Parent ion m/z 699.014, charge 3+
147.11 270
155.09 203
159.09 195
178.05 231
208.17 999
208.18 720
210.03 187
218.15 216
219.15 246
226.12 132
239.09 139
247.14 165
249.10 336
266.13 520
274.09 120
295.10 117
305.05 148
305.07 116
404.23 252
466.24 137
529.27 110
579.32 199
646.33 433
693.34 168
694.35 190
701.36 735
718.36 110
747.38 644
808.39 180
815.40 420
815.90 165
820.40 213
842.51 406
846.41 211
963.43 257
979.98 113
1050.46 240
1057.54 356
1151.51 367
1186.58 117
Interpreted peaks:
ion	m/z
y6	701.36
b2	266.13
y7	815.40
y9	1057.54
b2-NH3	249.10
y1	147.11
y3	404.23
y2	218.15
b15++	846.41
b5	579.32
imm(W)	159.09
b6	694.35
b7	808.39
precursor-NH3+++	693.34
b4	466.24
y10	1186.58
y9++	529.27
Rank 1: HQTVLDNTEGK[+57.0215]NPAEWAK [medium]
Neutral mass: 2094.020 Da

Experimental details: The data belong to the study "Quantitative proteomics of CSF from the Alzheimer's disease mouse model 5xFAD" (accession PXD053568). Sample from Mus musculus. Experimental condition: material: cerebrospinal fluid. Cleavage enzyme: trypsin. Recorded with HCD fragmentation (instrument: Q Exactive HF).